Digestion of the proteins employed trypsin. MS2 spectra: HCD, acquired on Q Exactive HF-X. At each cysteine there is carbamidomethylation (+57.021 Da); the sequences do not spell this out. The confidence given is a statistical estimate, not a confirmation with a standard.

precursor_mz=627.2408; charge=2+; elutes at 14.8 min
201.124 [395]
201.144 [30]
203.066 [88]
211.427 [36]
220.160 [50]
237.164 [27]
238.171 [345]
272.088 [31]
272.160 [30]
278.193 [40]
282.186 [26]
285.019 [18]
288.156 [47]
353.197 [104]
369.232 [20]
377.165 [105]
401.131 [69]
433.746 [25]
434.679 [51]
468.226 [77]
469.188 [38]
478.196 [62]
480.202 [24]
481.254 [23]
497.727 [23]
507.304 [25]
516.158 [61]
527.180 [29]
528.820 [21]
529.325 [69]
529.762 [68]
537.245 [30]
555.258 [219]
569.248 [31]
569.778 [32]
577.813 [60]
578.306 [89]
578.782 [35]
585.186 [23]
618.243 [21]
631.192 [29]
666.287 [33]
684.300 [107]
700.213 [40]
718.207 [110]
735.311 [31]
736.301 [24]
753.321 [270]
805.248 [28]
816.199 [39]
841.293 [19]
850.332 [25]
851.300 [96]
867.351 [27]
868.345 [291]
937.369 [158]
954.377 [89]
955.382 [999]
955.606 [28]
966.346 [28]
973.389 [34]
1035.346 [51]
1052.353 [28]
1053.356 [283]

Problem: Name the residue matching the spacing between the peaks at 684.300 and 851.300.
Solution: The gap comes to 167.000. The residue that fits is serine (S) with phosphorylation, residue mass 166.998.

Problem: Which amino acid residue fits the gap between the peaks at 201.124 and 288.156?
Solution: Gap 87.032: serine (S), residue mass 87.032.

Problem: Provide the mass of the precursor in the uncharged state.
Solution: By the relation M = (m/z − 1.00728) × 2, M is 1252.467 Da.

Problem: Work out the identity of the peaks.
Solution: y2 = 238.171 | y3 = 353.197 | y4 = 468.226 | y5 = 555.258 | y6 = 684.300 | y7 = 851.300 | y9 = 1053.356 | y9++ = 527.180 | b2 = 201.124 | b3 = 288.156 | y2-H2O = 220.160 | y5-H2O = 537.245 | y6-H2O = 666.287 | y7-H3PO4 = 753.321 | y7-H3PO4++ = 377.165 | y8-H3PO4 = 868.345 | y8-H3PO4++ = 434.679 | y9-H3PO4 = 955.382 | y9-H2O = 1035.346 | y9-H3PO4++ = 478.196 | int. SD = 203.066

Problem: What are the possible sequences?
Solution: SLSDS[Phospho]ESDDSK[Label:2H(4)] (confident, 99%)

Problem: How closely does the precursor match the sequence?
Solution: Referenced to the computed m/z of 627.2396, the error is +2.0 ppm.

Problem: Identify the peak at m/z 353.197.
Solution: At m/z 353.197: y3, corresponding to the last 3 residues (DSK), charge 1+.

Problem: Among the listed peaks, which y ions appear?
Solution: y2, y3, y4, y5, y6, y7 and y9.